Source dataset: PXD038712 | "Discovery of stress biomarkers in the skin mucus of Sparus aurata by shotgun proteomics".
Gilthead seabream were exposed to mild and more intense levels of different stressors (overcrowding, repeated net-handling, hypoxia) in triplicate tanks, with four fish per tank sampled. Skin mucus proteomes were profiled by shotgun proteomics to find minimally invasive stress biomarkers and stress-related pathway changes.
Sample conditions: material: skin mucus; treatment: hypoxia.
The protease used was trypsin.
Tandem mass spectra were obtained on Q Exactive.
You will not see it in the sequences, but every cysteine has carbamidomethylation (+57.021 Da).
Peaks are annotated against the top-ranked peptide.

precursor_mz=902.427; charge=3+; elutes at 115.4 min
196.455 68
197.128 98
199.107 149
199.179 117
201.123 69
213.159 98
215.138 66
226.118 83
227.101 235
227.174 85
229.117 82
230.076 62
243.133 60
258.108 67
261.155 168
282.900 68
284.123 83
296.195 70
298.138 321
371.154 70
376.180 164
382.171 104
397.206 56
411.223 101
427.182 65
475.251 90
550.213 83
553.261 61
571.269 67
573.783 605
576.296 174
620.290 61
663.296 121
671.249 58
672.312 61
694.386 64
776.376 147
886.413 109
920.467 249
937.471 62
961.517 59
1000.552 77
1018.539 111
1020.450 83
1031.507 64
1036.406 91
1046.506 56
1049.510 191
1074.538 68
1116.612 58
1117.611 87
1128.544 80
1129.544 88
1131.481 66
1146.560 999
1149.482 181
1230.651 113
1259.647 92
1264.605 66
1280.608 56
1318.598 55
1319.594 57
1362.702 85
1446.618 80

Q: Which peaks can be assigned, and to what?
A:
197.13,internal-LT-H2O
199.11,internal-EP-CO
199.18,a2
201.12,internal-SL
215.14,internal-LT
227.10,internal-EP
227.17,b2
229.12,internal-ID
230.08,internal-DN
243.13,internal-EL
261.16,y2
284.12,internal-PEG
298.14,internal-EPA
371.15,internal-PEGS
376.18,y3
397.21,internal-LPEG
411.22,internal-PAEL
427.18,internal-EPAE
475.25,y4
571.27,internal-PEGSSL
573.78,y11²⁺
576.30,y5
620.29,b5
776.38,b7
920.47,y9
1020.45,b9
1031.51,y10-H2O
1049.51,y10
1128.54,y11-H2O
1129.54,y11-NH3
1131.48,b10-H2O
1146.56,y11
1149.48,b10
1259.65,y12
1446.62,b13

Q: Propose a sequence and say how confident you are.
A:
  LIDDYGVEDEPAELPEGSSLTVDNK	99%

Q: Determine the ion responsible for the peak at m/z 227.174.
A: At m/z 227.174: b2, corresponding to the first 2 residues (LI), charge 1+.

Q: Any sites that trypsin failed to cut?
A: No missed cleavages.

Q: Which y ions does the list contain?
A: y2, y3, y4, y5, y9, y10, y11 and y12.